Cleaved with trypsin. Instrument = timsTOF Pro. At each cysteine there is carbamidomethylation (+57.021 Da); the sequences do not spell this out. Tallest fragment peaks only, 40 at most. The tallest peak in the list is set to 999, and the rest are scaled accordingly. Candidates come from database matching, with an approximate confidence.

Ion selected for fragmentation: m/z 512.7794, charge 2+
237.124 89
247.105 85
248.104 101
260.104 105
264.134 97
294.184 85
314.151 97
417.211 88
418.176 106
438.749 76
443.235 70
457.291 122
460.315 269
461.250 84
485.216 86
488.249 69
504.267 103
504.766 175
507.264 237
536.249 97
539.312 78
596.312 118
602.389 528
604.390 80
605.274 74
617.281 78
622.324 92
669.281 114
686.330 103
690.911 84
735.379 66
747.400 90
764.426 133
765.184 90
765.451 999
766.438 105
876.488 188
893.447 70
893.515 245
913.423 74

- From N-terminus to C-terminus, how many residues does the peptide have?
  It has 9 residues.

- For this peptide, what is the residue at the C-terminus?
  Lysine, symbol K.

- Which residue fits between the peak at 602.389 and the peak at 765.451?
  Here the gap is 163.062, a match for tyrosine (Y) with its residue mass of 163.063.

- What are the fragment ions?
  260.10 b2+
438.75 y8-NH3++
460.32 y4+
504.27 precursor-NH3++
602.39 y6+
765.45 y7+
876.49 y8-NH3+
893.52 y8+

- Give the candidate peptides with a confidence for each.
  MQYAASLIK [99%]

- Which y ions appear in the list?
  y4, y6, y7 and y8.

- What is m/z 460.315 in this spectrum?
  Peak at m/z 460.315, assigned y4+: the last 4 residues (SLIK), charge 1+.